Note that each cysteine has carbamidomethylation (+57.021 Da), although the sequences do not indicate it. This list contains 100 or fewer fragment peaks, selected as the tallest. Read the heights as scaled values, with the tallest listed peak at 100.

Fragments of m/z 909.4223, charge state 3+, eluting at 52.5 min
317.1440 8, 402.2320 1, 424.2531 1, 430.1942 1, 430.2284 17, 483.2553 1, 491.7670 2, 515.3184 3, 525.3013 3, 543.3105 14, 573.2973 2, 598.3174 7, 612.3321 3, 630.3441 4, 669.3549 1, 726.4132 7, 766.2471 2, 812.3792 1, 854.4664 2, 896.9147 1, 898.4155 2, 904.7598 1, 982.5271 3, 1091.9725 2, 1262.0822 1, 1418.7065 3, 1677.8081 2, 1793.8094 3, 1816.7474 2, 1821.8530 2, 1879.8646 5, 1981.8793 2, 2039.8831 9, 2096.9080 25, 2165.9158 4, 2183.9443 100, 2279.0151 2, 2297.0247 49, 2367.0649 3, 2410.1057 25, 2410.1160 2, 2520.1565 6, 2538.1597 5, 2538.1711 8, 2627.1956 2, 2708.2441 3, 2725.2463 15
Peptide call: TSQLISGCSDCVSWYQQKPGEAPK
Estimated probability: 99%
Could also be: nothing close
Modifications: only the fixed ones
Precursor error: -0.9 ppm
Bonds covered: 15 of 23
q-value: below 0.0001
Observed mass: 2725.245 Da
Stretches of unproven order: T1-S2, C11-V12, S13-W14, P19-K24
Fragment ions:
317.1440 → b3
402.2320 → a4
430.2284 → b4
483.2553 → y5-H2O
491.7670 → y9(2+)
515.3184 → a5
525.3013 → b5-H2O
543.3105 → b5
573.2973 → y10(2+)
598.3174 → y6
612.3321 → b6-H2O
630.3441 → b6
669.3549 → b7-H2O
726.4132 → y7
854.4664 → y8
896.9147 → y15(2+)
982.5271 → y9
1418.7065 → y12
1677.8081 → y14
1879.8646 → y16
2039.8831 → y17
2096.9080 → y18
2165.9158 → y19-H2O
2183.9443 → y19
2279.0151 → y20-H2O
2297.0247 → y20
2410.1160 → y21
2520.1565 → y22-H2O
2538.1711 → y22

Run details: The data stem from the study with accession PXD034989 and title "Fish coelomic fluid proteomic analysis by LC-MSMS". Proteins were subjected to digestion with trypsin. Data acquired on timsTOF Pro.